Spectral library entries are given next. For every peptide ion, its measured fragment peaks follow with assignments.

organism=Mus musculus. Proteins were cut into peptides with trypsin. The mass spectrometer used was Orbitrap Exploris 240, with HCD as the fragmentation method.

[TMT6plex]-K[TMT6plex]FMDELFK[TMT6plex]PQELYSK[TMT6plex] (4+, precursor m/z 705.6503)
120.079=265 = imm F
136.074=119 = imm Y
155.116=81
155.124=93
176.157=115
226.115=162 = PQ internal
228.102=92
230.166=999 = whole tag
280.216=143
353.750=82
355.155=165 = PQE internal
376.269=568 = y1
386.255=81
419.270=88
454.787=87
463.301=388 = y2
468.237=103 = PQEL internal
473.321=139
490.777=719 = b4^2
541.303=197
555.298=490 = b5^2
567.002=106
576.336=384 = b8^3
597.842=238
611.839=406 = b6^2
626.362=752 = y3
651.372=149 = b10^3
671.377=82
685.051=106
685.379=213 = b7^2
694.385=403 = b11^3
701.641=126
701.893=107
723.080=104
725.923=181 = y8^2
732.079=152 = b12^3
739.441=382 = y4
753.432=89
785.437=154
785.938=201
799.456=112 = y9^2
822.427=88
823.423=114
850.004=103
856.499=96
863.999=130 = b8^2
864.501=291
868.482=205 = y5
887.823=308
920.521=165 = y11^2
978.032=79 = y12^2
979.512=110 = y6-NH3
980.545=257 = b4
996.536=112 = y6
1041.077=86 = b11^2
1042.075=107
1093.590=964 = y7
1109.591=152 = b5
1222.672=180 = b6
1252.170=104
1253.166=112
1255.175=139
1369.734=178 = b7
1386.768=133
P(correct): 99%

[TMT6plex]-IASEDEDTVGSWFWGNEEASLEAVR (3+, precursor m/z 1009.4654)
110.070=69
120.079=157 = imm F
132.079=84
136.074=66
158.090=45 = y1-NH3
159.089=999 = imm W
173.126=40
175.084=48
175.116=251 = y1
199.068=46
228.103=111
230.166=165 = whole tag
245.073=51 = ED internal
248.177=62
274.114=39 = SW internal
274.183=39 = y2
306.156=104 = WF-CO internal
310.098=34
313.124=68
315.254=56 = a1
334.150=42 = WF internal
343.249=129 = b1
345.219=189 = y3
360.098=37 = DED internal
376.270=75
414.286=114 = b2
474.260=60 = y4
501.315=119 = b3
522.749=39
536.745=76
545.750=118
563.276=36
572.280=55
586.277=61
587.341=73 = y5
629.844=43
630.356=213 = b4
674.371=184 = y6
745.382=295 = b5
751.343=71
846.428=35
856.433=38 = y8-H2O
874.434=230
875.426=98
985.478=47 = y9-H2O
989.445=621 = b7
1003.486=120 = y9
1046.472=51
1062.496=39 = a8
1072.481=257 = b8-H2O
1090.492=347 = b8
1117.529=136 = y10
1157.529=63 = y11-NH3
1171.549=70 = b9-H2O
1174.549=589 = y11
1189.556=139 = b9
1246.576=153 = b10
1305.614=52 = a11
1315.599=245 = b11-H2O
1333.612=147 = b11
1343.607=37 = y12-NH3
1360.625=315 = y12
1491.694=38
1507.694=190 = y13
P(correct): 99%

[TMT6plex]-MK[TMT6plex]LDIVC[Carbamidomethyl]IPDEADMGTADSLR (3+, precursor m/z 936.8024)
110.070=115
120.079=114
133.041=84 = imm C(cam)
136.074=101
155.079=51
167.079=37
175.116=200 = y1
185.089=38 = PD-CO internal
186.150=40
211.141=53 = IP internal
213.084=94 = PD internal
228.105=77
230.166=296 = whole tag
248.177=93
273.207=43
335.674=45
342.124=100 = PDE internal
375.229=268 = y3
376.269=130
413.161=67 = PDEA internal
418.905=36
473.286=72
473.786=999 = b4^2
489.351=36
516.329=40
528.184=51 = PDEAD internal
530.327=312 = b5^2
565.863=60
579.862=335 = b6^2
580.875=45
588.373=46
602.362=70
614.371=313
637.881=64
645.878=291
659.875=362 = b7^2
671.416=35
718.455=55 = b2
719.356=74 = y7
738.835=40
788.372=41
789.444=50
791.453=34
814.892=36
850.394=335 = y8
916.169=61
916.943=34
919.413=36
946.564=237 = b4
965.419=85 = y9
1036.454=76 = y10
1059.651=92 = b5
1147.486=66 = y11-H2O
1158.706=131 = b6
1159.725=44
1165.494=166 = y11
1227.735=66
1280.520=90 = y12
1318.747=83 = b7
1359.576=42
1377.571=413 = y13
1490.653=44 = y14
1970.074=37
2875.043=34
P(correct): 99%

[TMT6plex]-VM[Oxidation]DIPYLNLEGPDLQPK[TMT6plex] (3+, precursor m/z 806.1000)
110.070=353
120.079=44
136.074=48 = imm Y
155.079=40
201.120=34
213.084=132
228.099=35
228.109=50
228.131=66
230.166=375 = whole tag
233.125=120
258.104=36
261.119=86
267.104=82
270.104=130 = GPD internal
295.099=370
301.239=43 = a1
326.165=49 = DIP internal
329.233=39 = b1
338.693=68
355.191=44
365.755=50
376.269=412 = y1
381.135=56
383.186=33 = GPDL internal
401.216=49
454.221=40 = PDLQ internal
458.160=74
473.321=999 = y2
477.316=203
488.241=53 = PYLN internal
527.294=210 = b3-CH4SO
572.857=102
583.368=64 = y3-H2O
584.351=103 = y3-NH3
590.398=547
591.291=403 = b3
601.378=83 = y3
612.383=35
614.409=32
640.375=107 = b4-CH4SO
704.372=484 = b4
714.459=52 = y4
730.500=54
737.426=35 = b5-CH4SO
762.443=134
788.455=63
845.526=37
865.492=50
900.486=87 = b6-CH4SO
926.532=72 = y6
936.487=32 = a6
958.608=36
964.484=264 = b6
980.035=36
980.532=78
983.553=104 = y7
1013.570=49 = b7-CH4SO
1077.565=60 = b7
1127.611=48 = b8-CH4SO
1144.705=39
1191.607=72 = b8
1259.733=75
1358.799=38
P(correct): 99%

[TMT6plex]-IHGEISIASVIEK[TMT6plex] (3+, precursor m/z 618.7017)
110.070=96 = imm H
120.079=105
136.074=79
159.074=34 = AS internal
159.110=51 = SV-CO internal
173.126=72 = IS-CO internal
175.116=43
185.162=25
187.105=33 = SV internal
197.125=45
201.120=85 = IS internal
215.135=26
226.659=40
228.100=33
230.167=278 = whole tag
240.130=32
240.656=63 = b2^2
248.177=54
254.146=39
255.169=43
269.167=89 = b3^2
315.253=40 = a1
319.690=169
333.185=32
333.687=570 = b4^2
341.176=25
343.249=95 = b1
367.226=76
376.232=151
376.270=394 = y1
390.229=278 = b5^2
415.733=48
419.746=41
424.237=47
424.738=999 = b6-H2O^2
433.744=493 = b6^2
467.282=26
473.322=26
476.287=42
480.306=158 = b2
481.279=138 = b7-H2O^2
487.300=61 = y2-H2O
490.284=39 = b7^2
505.310=570 = y2
506.227=28
525.802=26 = b8^2
537.326=72 = b3
560.312=62 = b9-H2O^2
620.386=24
638.371=64 = a4
666.367=550 = b4
666.414=29
717.459=144 = y4
751.452=42 = a5
779.447=170 = b5
804.489=200 = y5
838.485=30 = a6
848.468=300 = b6-H2O
866.479=264 = b6
875.522=160 = y6
961.548=27 = b7-H2O
979.559=41 = b7
1050.600=28 = b8
1119.616=80 = b9-H2O
P(correct): 99%